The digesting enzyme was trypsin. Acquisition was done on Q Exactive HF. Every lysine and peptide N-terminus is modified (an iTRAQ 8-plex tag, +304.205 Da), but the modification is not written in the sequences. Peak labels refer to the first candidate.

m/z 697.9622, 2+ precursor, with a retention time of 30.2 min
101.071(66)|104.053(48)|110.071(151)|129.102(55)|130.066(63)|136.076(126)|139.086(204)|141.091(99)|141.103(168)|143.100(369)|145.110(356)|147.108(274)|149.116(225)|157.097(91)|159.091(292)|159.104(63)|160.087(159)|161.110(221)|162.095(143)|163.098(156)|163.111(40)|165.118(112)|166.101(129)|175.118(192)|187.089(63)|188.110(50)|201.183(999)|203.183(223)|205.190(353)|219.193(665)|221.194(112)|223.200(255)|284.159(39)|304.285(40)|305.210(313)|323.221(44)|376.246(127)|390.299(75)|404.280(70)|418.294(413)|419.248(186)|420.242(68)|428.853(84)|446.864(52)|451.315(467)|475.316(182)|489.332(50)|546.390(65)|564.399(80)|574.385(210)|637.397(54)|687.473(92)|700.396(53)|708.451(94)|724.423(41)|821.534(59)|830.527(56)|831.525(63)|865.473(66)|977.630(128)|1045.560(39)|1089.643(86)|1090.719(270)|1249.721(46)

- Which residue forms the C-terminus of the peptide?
  Lysine, written K.

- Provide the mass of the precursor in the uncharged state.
  That works out to 1393.910 Da: (m/z − 1.00728) × 2.

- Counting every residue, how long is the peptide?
  Its length is 8 residues.

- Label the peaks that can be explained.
  305.210 is cleaved tag | 390.299 is a1 | 418.294 is b1 | 451.315 is y1 | 475.316 is b2 | 546.390 is a3 | 564.399 is y2 | 574.385 is b3 | 687.473 is b4 | 708.451 is y4 | 821.534 is y5 | 831.525 is b6 | 977.630 is y7

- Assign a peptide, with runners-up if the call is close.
  1) LGVLGSLK, probability 99%